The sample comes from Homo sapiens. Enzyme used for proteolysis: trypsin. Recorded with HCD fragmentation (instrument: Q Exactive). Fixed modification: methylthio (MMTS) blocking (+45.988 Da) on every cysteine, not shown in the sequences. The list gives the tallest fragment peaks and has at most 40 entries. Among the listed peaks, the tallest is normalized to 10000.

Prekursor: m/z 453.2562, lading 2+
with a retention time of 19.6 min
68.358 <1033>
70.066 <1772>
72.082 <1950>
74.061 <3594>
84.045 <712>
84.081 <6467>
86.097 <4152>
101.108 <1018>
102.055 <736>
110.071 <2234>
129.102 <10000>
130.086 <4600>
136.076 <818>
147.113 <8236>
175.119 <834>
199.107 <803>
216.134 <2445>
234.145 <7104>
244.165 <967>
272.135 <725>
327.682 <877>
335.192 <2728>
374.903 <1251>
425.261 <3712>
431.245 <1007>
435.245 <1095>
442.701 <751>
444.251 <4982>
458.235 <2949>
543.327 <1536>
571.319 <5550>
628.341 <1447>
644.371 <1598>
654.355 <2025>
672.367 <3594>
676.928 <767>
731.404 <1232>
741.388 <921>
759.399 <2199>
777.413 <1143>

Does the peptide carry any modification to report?
No, none.

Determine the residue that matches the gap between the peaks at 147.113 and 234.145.
Measured gap 87.032 versus residue mass 87.032: a match to serine (S).

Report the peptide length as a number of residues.
A total of 8 residues.

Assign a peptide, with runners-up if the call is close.
RDSVLTSK
Confidence in the match: 99%

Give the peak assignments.
147.113 → y1
234.145 → y2
335.192 → y3
272.135 → b2
458.235 → b4
571.319 → b5
672.367 → b6
759.399 → b7
129.102 → y1-H2O
130.086 → y1-NH3
216.134 → y2-H2O
431.245 → y4-NH3
654.355 → b6-H2O
327.682 → b6-H2O++
741.388 → b7-H2O
543.327 → a5
644.371 → a6
731.404 → a7
444.251 → parent-H2O++
72.082 → imm. V
74.061 → imm. T
84.081 → imm. K-NH3
86.097 → imm. L/I
101.108 → imm. K

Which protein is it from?
DnaJ homolog subfamily C member 8 (DNAJC8, O75937), residues 33 to 40.

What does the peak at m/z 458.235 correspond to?
For m/z 458.235, the assignment is b4: the first 4 residues (RDSV), charge 1+.